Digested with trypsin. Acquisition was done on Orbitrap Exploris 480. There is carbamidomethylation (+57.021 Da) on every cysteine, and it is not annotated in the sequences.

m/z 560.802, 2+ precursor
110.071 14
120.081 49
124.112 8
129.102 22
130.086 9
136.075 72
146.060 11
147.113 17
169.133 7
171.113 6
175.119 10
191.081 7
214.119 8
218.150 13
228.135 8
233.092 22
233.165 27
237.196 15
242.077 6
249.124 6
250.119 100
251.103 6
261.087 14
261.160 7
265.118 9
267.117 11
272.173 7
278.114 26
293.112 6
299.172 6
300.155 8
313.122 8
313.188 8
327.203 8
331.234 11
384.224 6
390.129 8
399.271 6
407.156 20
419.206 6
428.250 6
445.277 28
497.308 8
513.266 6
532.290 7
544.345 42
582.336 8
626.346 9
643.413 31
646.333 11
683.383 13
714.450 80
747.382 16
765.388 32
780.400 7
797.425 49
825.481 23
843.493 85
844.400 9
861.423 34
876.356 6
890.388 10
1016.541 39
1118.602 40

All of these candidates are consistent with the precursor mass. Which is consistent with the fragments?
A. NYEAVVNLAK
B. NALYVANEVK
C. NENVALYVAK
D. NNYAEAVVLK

NYEAVVNLAK, option A. The b and y ion matches total 10 for A, 2 for B, 2 for C and 2 for D.

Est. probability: 99%
Annotated peaks:
- y1 +K, 147.113
- y2 +A, 218.150
- y3 +L, 331.234
- y4 +N, 445.277
- y5 +V, 544.345
- y6 +V, 643.413
- y7 +A, 714.450
- y8 +E, 843.493
- b2 +NY, 278.114
- b3 +E, 407.156
- y1-H2O, 129.102
- y1-NH3, 130.086
- y4-NH3, 428.250
- y8-H2O, 825.481
- b2-NH3, 261.087
- b3-NH3, 390.129
- a2, 250.119
- internal-AV, 171.113
- internal-VN, 214.119
- internal-NL, 228.135
- internal-YE-CO, 265.118
- internal-YE, 293.112
- internal-NLA, 299.172
- internal-EAV, 300.155
- internal-VVN, 313.188
- internal-VNL, 327.203
- internal-AVVN, 384.224
- imm Y, 136.075